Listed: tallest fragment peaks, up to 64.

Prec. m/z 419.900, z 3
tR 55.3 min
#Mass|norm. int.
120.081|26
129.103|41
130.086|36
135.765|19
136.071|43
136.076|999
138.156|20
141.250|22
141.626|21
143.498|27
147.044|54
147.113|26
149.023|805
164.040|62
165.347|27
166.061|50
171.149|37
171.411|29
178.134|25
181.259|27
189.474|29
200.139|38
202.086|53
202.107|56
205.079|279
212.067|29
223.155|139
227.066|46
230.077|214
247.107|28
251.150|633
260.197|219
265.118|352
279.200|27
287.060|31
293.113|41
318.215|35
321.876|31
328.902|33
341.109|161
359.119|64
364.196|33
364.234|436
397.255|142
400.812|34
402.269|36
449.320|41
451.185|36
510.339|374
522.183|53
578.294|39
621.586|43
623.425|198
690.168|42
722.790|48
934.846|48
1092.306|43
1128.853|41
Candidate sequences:
#1 YEDNLLLHLK (99%)
Modified residues: none; Formula: C58H92N14O17; Monoisotopic mass: 1256.6765 Da; Matched intensity: 47%; Bonds covered: 7 of 9; Protein match: UbiC transcription regulator-associated domain-containing protein (THSYN_06705, A0A2K8U503); Residues: 197-206; Organism: Candidatus Thiodictyon; Residues the ladder does not order: Y1-E2, D3-N4
Matched peaks:
  129.103 y1-H2O
  130.086 y1-NH3
  136.076 Imm-Y
  147.113 y1
  260.197 y2
  265.118 a2
  293.113 b2
  341.109 internal EDN-H2O
  359.119 internal EDN
  364.234 internal LLH
  397.255 y3
  510.339 y4
  522.183 b4
  623.425 y5

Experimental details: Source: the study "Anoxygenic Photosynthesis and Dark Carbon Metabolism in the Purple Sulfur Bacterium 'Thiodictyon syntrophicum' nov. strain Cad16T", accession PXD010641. Origin (species): Candidatus Thiodictyon syntrophicum str. Cad16. Cell pellets lysed in sodium deoxycholate, sonicated, digested with iST kit; nanoLC C18 column, Q Exactive DDA, label-free quantification with MaxQuant. Cleavage enzyme: trypsin. Instrument used: Q Exactive. Fragmentation used: HCD.